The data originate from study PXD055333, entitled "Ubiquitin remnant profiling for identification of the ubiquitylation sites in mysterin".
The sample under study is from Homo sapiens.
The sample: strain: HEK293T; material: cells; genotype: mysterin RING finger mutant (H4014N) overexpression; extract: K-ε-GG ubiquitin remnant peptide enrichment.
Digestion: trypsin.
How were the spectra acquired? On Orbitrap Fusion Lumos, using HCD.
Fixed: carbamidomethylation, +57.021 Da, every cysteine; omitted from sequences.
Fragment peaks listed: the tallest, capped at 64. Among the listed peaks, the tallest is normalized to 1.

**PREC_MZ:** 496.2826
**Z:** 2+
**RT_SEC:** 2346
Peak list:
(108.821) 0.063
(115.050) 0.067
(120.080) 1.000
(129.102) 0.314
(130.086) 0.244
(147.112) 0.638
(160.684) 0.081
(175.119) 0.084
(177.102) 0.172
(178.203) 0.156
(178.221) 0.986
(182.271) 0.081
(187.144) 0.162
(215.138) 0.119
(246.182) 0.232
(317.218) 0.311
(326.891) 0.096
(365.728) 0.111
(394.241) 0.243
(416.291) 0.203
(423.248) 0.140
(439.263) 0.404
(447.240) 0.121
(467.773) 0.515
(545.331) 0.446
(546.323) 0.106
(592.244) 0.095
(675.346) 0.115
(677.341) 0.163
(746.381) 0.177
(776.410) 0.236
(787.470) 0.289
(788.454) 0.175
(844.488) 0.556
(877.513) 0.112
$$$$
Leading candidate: FGK[GG]EVAVK
P(correct): 99%
Modified residues: a diglycine remnant of ubiquitin on K3; Calculated mass: 990.5498 Da; Share of listed intensity explained: 56%; Bonds covered: 7 of 7; Protein: DNA-dependent protein kinase catalytic subunit (PRKDC, P78527)
Fragment assignments:
y1 +K 147.112
y2 +V 246.182
y3 +A 317.218
y4 +V 416.291
y5 +E 545.331
y6 +K[GG] 787.470
y6^2 394.241
y7 +G 844.488
b3 +FGK[GG] 447.240
b5 +EV 675.346
b6 +A 746.381
y1-H2O 129.102
y1-NH3 130.086
a2 177.102
immonium F 120.080